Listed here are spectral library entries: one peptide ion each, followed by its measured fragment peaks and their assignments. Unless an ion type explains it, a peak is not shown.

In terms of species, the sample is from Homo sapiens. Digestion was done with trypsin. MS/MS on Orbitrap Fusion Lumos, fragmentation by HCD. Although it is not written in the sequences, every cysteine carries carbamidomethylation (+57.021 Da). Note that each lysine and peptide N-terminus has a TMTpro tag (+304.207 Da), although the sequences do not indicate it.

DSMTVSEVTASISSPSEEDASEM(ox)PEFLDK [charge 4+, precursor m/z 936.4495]
- 173.13 (I=8) internal TV-CO
- 199.07 (I=14) internal SE-H2O
- 199.11 (I=10) internal PE-CO
- 201.12 (I=9) internal TV
- 217.08 (I=14) internal SE
- 227.10 (I=15) internal PE
- 314.13 (I=8) internal PSE
- 374.17 (I=11) internal PEF
- 420.24 (I=8) b1
- 443.18 (I=17) internal PSEE
- 451.32 (I=55) y1
- 526.80 (I=13) y6^2
- 558.20 (I=19) internal PSEED
- 566.35 (I=61) y2
- 629.24 (I=8) internal PSEEDA
- 638.31 (I=24) b3
- 679.43 (I=43) y3
- 721.35 (I=18) b4-H2O
- 739.36 (I=39) b4
- 820.42 (I=10) b5-H2O
- 826.50 (I=36) y4
- 838.43 (I=66) b5
- 907.45 (I=16) b6-H2O
- 925.46 (I=24) b6
- 955.54 (I=8) y5
- 990.47 (I=6) y15-CH4SO^2
- 990.98 (I=10) y15-CH4SO^2 13C
- 1022.48 (I=7) y15^2
- 1036.50 (I=10) b7-H2O
- 1052.60 (I=100) y6
- 1054.51 (I=62) b7
- 1135.63 (I=10) y7-CH4SO
- 1153.57 (I=36) b8
- 1199.63 (I=11) y7
- 1254.62 (I=9) b9
- 1351.71 (I=7) y9-CH4SO
- 1394.68 (I=14) b11-H2O
- 1415.71 (I=8) y9
Est. probability: 0.99

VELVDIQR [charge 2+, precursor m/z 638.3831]
- 158.09 (I=4) y1-NH3
- 175.12 (I=33) y1
- 286.15 (I=13) y2-NH3
- 303.18 (I=8) y2
- 305.21 (I=11) intact tag
- 376.29 (I=8) a1
- 399.24 (I=5) y3-NH3
- 404.28 (I=19) b1
- 416.26 (I=100) y3
- 514.26 (I=4) y4-NH3
- 531.29 (I=6) y4
- 533.33 (I=19) b2
- 629.38 (I=4) prec-H2O^2
- 630.36 (I=4) y5
- 646.41 (I=27) b3
- 743.44 (I=20) y6
- 745.48 (I=14) b4
- 860.51 (I=75) b5
- 872.48 (I=17) y7
- 973.59 (I=13) b6
Est. probability: 0.99

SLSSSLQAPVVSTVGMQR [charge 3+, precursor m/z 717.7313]
- 169.13 (I=35) internal PV-CO
- 172.11 (I=2) internal QA-CO
- 175.12 (I=7) y1
- 197.13 (I=14) internal PV
- 200.10 (I=2) internal QA
- 242.15 (I=7) internal LQ
- 268.17 (I=3) internal APV
- 286.15 (I=3) y2-NH3
- 296.20 (I=7) internal PVV
- 303.18 (I=3) y2
- 383.23 (I=2) internal PVVS
- 392.25 (I=7) b1
- 434.22 (I=3) y3
- 474.21 (I=2) y4-NH3
- 491.24 (I=13) y4
- 505.33 (I=21) b2
- 537.29 (I=3) y10^2
- 574.35 (I=3) b3-H2O
- 590.31 (I=9) y5
- 592.36 (I=14) b3
- 661.38 (I=14) b4-H2O
- 679.39 (I=15) b4
- 691.36 (I=11) y6
- 738.43 (I=5) a5
- 748.42 (I=44) b5-H2O
- 766.43 (I=56) b5
- 778.39 (I=43) y7
- 851.52 (I=7) a6
- 861.50 (I=10) b6-H2O
- 877.46 (I=46) y8
- 879.51 (I=25) b6
- 976.52 (I=12) y9
- 979.57 (I=3) a7
- 1007.57 (I=24) b7
- 1055.57 (I=3) y10-H2O
- 1056.56 (I=4) y10-NH3
- 1073.58 (I=100) y10
- 1078.61 (I=18) b8
- 1144.61 (I=19) y11
- 1255.65 (I=3) y12-NH3
- 1272.67 (I=7) y12
Est. probability: 0.99

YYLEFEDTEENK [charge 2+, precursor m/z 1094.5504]
- 305.21 (I=47) intact tag
- 406.20 (I=6) internal YLE
- 440.28 (I=33) a1
- 451.32 (I=45) y1
- 468.28 (I=100) b1
- 565.36 (I=41) y2
- 603.35 (I=16) a2
- 631.34 (I=79) b2
- 676.39 (I=4) y3-H2O
- 694.40 (I=31) y3
- 716.43 (I=13) a3
- 744.42 (I=48) b3
- 823.45 (I=21) y4
- 845.47 (I=8) a4
- 873.47 (I=74) b4
- 924.49 (I=40) y5
- 992.54 (I=5) a5
- 1020.53 (I=20) b5
- 1021.54 (I=21) b5 13C
- 1039.52 (I=27) y6
- 1086.05 (I=24) prec-NH3^2
- 1149.58 (I=21) b6
- 1150.58 (I=28) b6 13C
- 1168.57 (I=15) y7
- 1169.57 (I=16) y7 13C
- 1264.60 (I=32) b7
- 1265.61 (I=45) b7 13C
- 1315.63 (I=21) y8
- 1316.64 (I=32) y8 13C
- 1365.65 (I=5) b8
- 1426.66 (I=5) y9-H2O
- 1427.67 (I=7) y9-H2O 13C
- 1444.68 (I=13) y9
- 1445.68 (I=18) y9 13C
- 1494.70 (I=11) b9
- 1495.70 (I=14) b9 13C
- 1557.76 (I=6) y10
- 1623.74 (I=7) b10
- 1703.81 (I=6) y11-NH3
- 1720.82 (I=5) y11
Est. probability: 0.99

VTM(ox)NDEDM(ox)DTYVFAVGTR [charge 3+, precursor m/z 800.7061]
- 120.08 (I=10) imm. F
- 136.08 (I=23) imm. Y
- 158.09 (I=9) y1-NH3
- 175.12 (I=24) y1
- 199.07 (I=11) internal DT-H2O
- 217.08 (I=7) internal DT
- 263.07 (I=22) internal DM(ox)
- 305.21 (I=17) intact tag
- 316.16 (I=12) y3-NH3
- 333.19 (I=74) y3
- 376.29 (I=15) a1
- 378.10 (I=10) internal DM(ox)D
- 404.28 (I=95) b1
- 432.26 (I=25) y4
- 487.32 (I=14) b2-H2O
- 503.29 (I=45) y5
- 505.33 (I=38) b2
- 588.37 (I=9) b3-CH4SO
- 650.36 (I=100) y6
- 702.41 (I=8) b4-CH4SO
- 749.43 (I=71) y7
- 766.41 (I=19) b4
- 817.44 (I=18) b5-CH4SO
- 881.44 (I=26) b5
- 912.49 (I=57) y8
- 913.50 (I=64) y8 13C
- 946.48 (I=10) b6-CH4SO
- 1010.48 (I=25) b6
- 1013.54 (I=31) y9
- 1014.54 (I=34) y9 13C
- 1061.51 (I=9) b7-CH4SO
- 1125.51 (I=16) b7
- 1128.57 (I=30) y10
- 1129.57 (I=38) y10 13C
- 1211.61 (I=10) y11-CH4SO
- 1212.61 (I=11) y11-CH4SO 13C
- 1326.63 (I=12) y12-CH4SO
- 1327.63 (I=15) y12-CH4SO 13C
Est. probability: 0.99